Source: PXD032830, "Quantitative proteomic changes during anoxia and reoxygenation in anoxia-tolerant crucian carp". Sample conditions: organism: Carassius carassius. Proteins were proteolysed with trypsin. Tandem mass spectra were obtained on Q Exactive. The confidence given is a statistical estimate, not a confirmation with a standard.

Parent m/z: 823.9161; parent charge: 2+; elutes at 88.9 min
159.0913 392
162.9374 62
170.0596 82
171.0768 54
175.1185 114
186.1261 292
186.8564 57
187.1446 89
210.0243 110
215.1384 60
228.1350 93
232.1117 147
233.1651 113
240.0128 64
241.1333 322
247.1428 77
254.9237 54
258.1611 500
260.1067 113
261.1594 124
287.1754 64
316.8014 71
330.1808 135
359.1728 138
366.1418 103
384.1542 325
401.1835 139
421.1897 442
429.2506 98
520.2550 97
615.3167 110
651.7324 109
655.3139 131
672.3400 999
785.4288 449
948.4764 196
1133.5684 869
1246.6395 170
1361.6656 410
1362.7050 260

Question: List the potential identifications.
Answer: WVDLGGAYIGPTQNR
Conf.: 0.99
Alternative assignments: none

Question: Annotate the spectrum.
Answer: y_1 at 175.12 | y_5 at 615.32 | y_6 at 672.34 | y_7 at 785.43 | y_8 at 948.48 | y_11 at 1133.57 | y_12 at 1246.64 | y_13 at 1361.67 | b_3 at 401.18 | y_6-NH3 at 655.31 | a_2 at 258.16 | int(LGG) at 228.14 | imm(W) at 159.09

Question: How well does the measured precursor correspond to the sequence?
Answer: The calculated m/z equals 823.9179; accordingly, the error equals -2.2 ppm.